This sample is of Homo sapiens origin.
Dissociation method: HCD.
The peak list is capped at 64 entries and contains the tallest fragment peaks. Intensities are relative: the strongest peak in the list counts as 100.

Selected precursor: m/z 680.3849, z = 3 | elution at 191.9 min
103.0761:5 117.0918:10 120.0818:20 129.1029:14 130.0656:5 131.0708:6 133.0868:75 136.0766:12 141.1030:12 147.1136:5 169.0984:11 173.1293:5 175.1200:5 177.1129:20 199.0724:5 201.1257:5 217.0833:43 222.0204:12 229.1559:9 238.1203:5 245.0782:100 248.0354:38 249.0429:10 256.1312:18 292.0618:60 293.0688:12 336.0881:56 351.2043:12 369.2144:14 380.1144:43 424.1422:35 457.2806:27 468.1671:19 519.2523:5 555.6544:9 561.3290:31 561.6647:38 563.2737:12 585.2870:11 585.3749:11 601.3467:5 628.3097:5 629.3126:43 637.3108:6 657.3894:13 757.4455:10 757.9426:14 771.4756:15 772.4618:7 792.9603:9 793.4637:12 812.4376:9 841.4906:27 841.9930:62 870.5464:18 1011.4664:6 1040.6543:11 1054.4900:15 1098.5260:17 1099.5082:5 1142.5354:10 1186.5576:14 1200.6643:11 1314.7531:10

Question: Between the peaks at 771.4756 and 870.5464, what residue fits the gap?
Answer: The spacing of 99.0708 matches valine (V), whose residue mass is 99.0684.

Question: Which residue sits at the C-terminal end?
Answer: K, lysine.

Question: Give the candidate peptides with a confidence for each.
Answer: DELPASILC[Carbamidomethyl]GIVSVKPNVK (0.99)

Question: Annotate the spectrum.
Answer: 129.1029 -> y1-H2O; 147.1136 -> y1; 217.0833 -> a2; 229.1559 -> y2-NH3; 238.1203 -> PAS-H2O internal; 245.0782 -> b2; 256.1312 -> PAS internal; 369.2144 -> LPAS internal; 457.2806 -> y4; 561.3290 -> y16 3+; 561.6647 -> y16 3+ M+1; 585.3749 -> y5; 657.3894 -> y12 2+; 757.4455 -> y14 2+; 757.9426 -> y14 2+ M+1; 771.4756 -> y7; 792.9603 -> y15 2+; 793.4637 -> y15 2+ M+1; 841.4906 -> y16 2+; 870.5464 -> y8; 1040.6543 -> y10